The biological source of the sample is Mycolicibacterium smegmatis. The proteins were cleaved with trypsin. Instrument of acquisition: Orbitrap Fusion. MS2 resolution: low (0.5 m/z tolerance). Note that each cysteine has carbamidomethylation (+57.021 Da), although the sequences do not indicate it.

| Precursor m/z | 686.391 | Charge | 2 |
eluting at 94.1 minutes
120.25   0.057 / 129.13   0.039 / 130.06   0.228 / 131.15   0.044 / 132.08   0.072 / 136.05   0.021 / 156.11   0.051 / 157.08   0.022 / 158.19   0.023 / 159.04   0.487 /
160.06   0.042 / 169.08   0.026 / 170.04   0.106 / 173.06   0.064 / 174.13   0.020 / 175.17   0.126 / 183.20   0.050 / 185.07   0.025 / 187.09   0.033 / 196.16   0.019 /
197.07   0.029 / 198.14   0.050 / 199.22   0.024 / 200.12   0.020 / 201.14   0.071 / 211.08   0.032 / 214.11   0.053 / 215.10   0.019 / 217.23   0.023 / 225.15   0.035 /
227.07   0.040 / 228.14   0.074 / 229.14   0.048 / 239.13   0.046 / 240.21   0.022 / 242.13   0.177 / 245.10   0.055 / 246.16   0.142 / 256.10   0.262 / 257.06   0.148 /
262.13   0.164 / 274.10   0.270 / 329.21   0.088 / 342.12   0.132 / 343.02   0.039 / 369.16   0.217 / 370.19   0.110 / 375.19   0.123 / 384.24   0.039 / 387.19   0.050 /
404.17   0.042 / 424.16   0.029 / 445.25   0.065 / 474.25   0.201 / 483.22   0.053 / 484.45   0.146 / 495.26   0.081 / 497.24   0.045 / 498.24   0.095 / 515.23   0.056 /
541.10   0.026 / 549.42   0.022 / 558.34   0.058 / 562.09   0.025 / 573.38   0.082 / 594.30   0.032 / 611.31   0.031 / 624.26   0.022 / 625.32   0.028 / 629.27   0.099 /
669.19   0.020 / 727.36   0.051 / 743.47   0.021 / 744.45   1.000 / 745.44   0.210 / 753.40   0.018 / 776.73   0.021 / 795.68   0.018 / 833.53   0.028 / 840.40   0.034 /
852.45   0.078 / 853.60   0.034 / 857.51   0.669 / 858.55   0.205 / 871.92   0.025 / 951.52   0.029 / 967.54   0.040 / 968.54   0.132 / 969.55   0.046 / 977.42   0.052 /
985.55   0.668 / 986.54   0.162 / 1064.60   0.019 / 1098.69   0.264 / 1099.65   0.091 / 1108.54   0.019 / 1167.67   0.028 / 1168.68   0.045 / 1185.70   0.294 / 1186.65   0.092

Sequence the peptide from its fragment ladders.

The precursor is at m/z 686.391, its charge is 2+, and its neutral mass is 1370.767 Da.

The y ions, taken from the C-terminus, build up from water plus a proton (19.018):
y1 175.17: +156.15 = R
y2 262.13: +86.96 = S
y3 375.19: +113.06 = L/I
y4 474.25: +99.06 = V
y5 573.38: +99.13 = V
y7 744.45: +171.07 = perhaps G + N (order unknown)
y8 857.51: +113.06 = L/I
y9 985.55: +128.04 = K/Q
y10 1098.69: +113.14 = L/I
y11 1185.70: +87.01 = S
How far from the last y ion to MH+? 186.07 = W

With a proton (1.007) as the starting point, the b ladder from the N-terminus reads:
b2 274.10: +273.09 = perhaps C(+57.02) + L/I, or S + W (order unknown)
b3 387.19: +113.09 = L/I
b4 515.23: +128.04 = K/Q

From these steps alone: WSL(K/Q)L[171.07]VVLSR. L = Leu or Ile.

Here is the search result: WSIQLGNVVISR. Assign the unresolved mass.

171.07 = GN (calculated 171.064)
The peptide's calculated mass is 1370.767 Da.

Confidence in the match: high
Ions assigned: y7 = 744.45, y8 = 857.51, y9 = 985.55, y11 = 1185.70, b2 = 274.10, y10 = 1098.69, b2-H2O = 256.10, b3-H2O = 369.16, y7 isotope = 745.44, y8 isotope = 858.55, y4 = 474.25, y2 = 262.13, y9 isotope = 986.54, y9-H2O 2+ = 484.45, a2 = 246.16, y9-NH3 = 968.54, y1 = 175.17, y3 = 375.19, b4-NH3 = 498.24, y11 isotope = 1186.65, y10 isotope = 1099.65, y5 = 573.38, b4 = 515.23, y2-NH3 = 245.10, y7-NH3 = 727.36, b3 = 387.19, y11-NH3 = 1168.68, b4-H2O = 497.24, y9-H2O = 967.54, b5-NH3 = 611.31, y11-H2O = 1167.67